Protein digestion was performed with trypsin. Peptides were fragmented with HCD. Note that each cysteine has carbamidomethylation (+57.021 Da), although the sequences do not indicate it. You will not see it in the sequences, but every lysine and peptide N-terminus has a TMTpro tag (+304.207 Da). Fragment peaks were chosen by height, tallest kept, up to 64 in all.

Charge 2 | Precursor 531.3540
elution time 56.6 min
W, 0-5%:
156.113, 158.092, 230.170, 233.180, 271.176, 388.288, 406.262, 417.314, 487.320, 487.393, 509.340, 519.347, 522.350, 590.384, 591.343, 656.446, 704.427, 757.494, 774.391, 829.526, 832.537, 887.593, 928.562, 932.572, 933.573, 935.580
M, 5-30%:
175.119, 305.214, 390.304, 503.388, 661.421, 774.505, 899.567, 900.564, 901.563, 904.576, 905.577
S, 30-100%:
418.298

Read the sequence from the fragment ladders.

The precursor sits at m/z 531.3540 with charge 2+, so the neutral mass is 1060.693 Da.

From the N-terminus, the b series, with one proton (1.007) as its origin:
b1 406.262: +405.255 = T with the terminal +304.21
b2 519.347: +113.085 = L/I
b3 590.384: +71.037 = A
b4 661.421: +71.037 = A
b5 774.505: +113.084 = L/I
b6 887.593: +113.088 = L/I
How far from the last b ion to MH+ minus water? 156.10 = R

matched_peptide = TLAAIIR; calculated_mass = 1060.693 Da. The steps do not tell L from I, so the letters chosen there are not shown by the ladders.

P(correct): 0.99
Annotated peaks:
- y_1, 175.12
- y_6, 656.45
- b_1, 406.26
- b_2, 519.35
- b_3, 590.38
- b_4, 661.42
- b_5, 774.51
- b_6, 887.59
- y_1-NH3, 158.09
- y_2-NH3, 271.18
- p-H2O^2, 522.35
- cleaved tag, 305.21